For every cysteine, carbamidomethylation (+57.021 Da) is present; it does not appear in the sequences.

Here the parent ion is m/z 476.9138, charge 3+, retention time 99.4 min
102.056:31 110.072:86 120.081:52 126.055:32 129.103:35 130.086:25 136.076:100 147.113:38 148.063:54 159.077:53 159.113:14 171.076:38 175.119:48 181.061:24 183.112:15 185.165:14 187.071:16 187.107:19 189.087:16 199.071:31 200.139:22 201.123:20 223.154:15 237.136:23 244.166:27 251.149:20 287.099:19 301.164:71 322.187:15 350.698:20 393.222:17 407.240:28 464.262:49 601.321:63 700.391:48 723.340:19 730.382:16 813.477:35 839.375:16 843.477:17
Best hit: ESGDNILVHAFAR (secure)
Theoretical neutral mass: 1427.7157 Da
Matched intensity: 49%
Cleavages seen: 6 of 12
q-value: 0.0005
Organism: Caenorhabditis elegans
Ions assigned: Imm-H = 110.07 | y5++ = 301.16 | y5 = 601.32 | Imm-F = 120.08 | y4 = 464.26 | y1 = 175.12 | y6 = 700.39 | y7 = 813.48 | a1 = 102.06 | b2-H2O = 199.07 | y7++ = 407.24 | internal VH = 237.14 | y6++ = 350.70 | internal GDN = 287.10 | y3 = 393.22 | a2 = 189.09

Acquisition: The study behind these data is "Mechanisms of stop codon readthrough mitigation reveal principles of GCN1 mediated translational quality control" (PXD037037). The study covers Caenorhabditis elegans and Homo sapiens. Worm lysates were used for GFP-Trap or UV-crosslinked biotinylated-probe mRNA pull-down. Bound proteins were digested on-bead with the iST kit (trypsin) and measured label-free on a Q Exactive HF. The digesting enzyme was trypsin. Spectra from Q Exactive HF, fragmentation method HCD.